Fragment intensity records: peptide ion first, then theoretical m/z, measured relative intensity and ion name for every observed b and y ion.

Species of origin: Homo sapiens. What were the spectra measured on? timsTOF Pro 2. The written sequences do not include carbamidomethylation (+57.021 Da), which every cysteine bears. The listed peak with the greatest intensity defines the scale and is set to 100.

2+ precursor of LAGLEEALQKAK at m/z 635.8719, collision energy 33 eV
(242.1499 77) [b3]
(346.2449 98) [y3]
(355.2340 93) [b4]
(474.3035 100) [y4]
(484.2766 62) [b5]
(587.3875 22) [y5]
(613.3192 54) [b6]
(658.4246 71) [y6]
(684.3563 48) [b7]
(787.4672 78) [y7]
(916.5098 89) [y8]
(925.4989 62) [b9]
(1029.5939 88) [y9]
(1086.6154 83) [y10]
(1124.6310 46) [b11]
(1157.6525 62) [y11]

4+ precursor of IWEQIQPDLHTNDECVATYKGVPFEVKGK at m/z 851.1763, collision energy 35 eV
(300.1707 100) [b2]
(429.2133 50) [b3]
(557.2719 59) [b4]
(670.3559 18) [b5]
(798.4145 55) [b6]
(804.4614 42) [y7]
(960.5513 6) [y9]
(1088.6462 15) [y10]
(1302.6417 67) [y23 2+]
(1423.2131 65) [y25 2+]

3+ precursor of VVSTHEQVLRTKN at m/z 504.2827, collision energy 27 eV
(261.1557 23) [y2]
(494.2827 15) [y8 2+]
(497.2718 18) [b9 2+]
(518.3045 18) [y4]
(524.2827 20) [b5]
(562.8122 27) [y9 2+]
(575.3224 18) [b10 2+]
(613.3360 42) [y10 2+]
(631.3886 29) [y5]
(653.3253 17) [b6]
(656.8521 100) [y11 2+]
(689.8937 24) [b12 2+]
(706.3862 58) [y12 2+]
(730.4570 24) [y6]
(781.3839 25) [b7]
(858.5156 23) [y7]
(987.5582 16) [y8]
(1124.6171 6) [y9]

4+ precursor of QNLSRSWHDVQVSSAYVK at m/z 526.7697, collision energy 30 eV
(246.1812 30) [y2]
(284.1605 64) [y5 2+]
(409.2445 45) [y3]
(480.2816 50) [y4]
(490.7742 59) [y9 2+]
(562.7653 100) [b9 2+]
(567.3137 96) [y5]
(599.3260 44) [b5]
(612.2994 99) [b10 2+]
(654.3457 45) [y6]
(676.3287 79) [b11 2+]
(725.8629 32) [b12 2+]
(753.3728 35) [y13 2+]
(753.4141 36) [y7]
(769.3790 28) [b13 2+]
(872.4373 30) [b7]
(874.9394 27) [y15 2+]
(881.4727 37) [y8]
(980.5411 35) [y9]
(1095.5681 56) [y10]

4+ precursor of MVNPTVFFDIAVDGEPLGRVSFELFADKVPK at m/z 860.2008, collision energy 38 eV
(329.2001 72) [y6 2+]
(345.1591 71) [b3]
(442.2119 48) [b4]
(471.3289 46) [y4]
(523.7977 83) [y9 2+]
(543.2595 71) [b5]
(640.8479 67) [y11 2+]
(642.3279 43) [b6]
(796.9434 100) [y14 2+]
(804.4614 23) [y7]
(902.0118 63) [y16 2+]
(936.4648 28) [b8]
(966.5331 69) [y17 2+]
(995.0438 71) [y18 2+]
(1051.4917 28) [b9]
(1052.5573 68) [y19 2+]
(1102.0916 76) [y20 2+]
(1137.6101 50) [y21 2+]
(1164.5758 43) [b10]
(1194.1521 31) [y22 2+]
(1251.6655 62) [y23 2+]
(1325.1998 61) [y24 2+]
(1398.7340 57) [y25 2+]

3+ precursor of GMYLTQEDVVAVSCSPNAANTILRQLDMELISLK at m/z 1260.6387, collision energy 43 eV
(573.3970 100) [y5]
(938.3924 70) [b8]
(1037.4608 34) [b9]
(1070.5934 21) [y19 2+]
(1114.1094 34) [y20 2+]
(1136.5293 96) [b10]
(1237.6407 49) [y22 2+]
(1322.6935 37) [y24 2+]
(1479.2754 56) [y27 2+]

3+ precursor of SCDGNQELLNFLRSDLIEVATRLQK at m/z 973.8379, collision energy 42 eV
(275.1714 7) [y2]
(363.0969 17) [b3]
(388.2554 59) [y3]
(472.7798 88) [y8 2+]
(534.1613 61) [b5]
(585.8639 47) [y10 2+]
(662.2198 40) [b6]
(716.4413 38) [y6]
(764.9439 53) [y13 2+]
(791.2625 75) [b7]
(815.5098 38) [y7]
(875.3967 27) [b15 2+]
(931.9387 68) [b16 2+]
(944.5524 52) [y8]
(1008.5837 54) [y17 2+]
(1053.0021 68) [b18 2+]
(1057.6365 30) [y9]
(1065.1257 60) [y18 2+]
(1102.5363 100) [b19 2+]
(1131.4735 20) [b10]
(1170.7205 45) [y10]
(1193.6763 32) [y20 2+]
(1278.5419 24) [b11]
(1279.2085 39) [y22 2+]
(1372.7794 41) [y12]
(1387.2006 60) [b24 2+]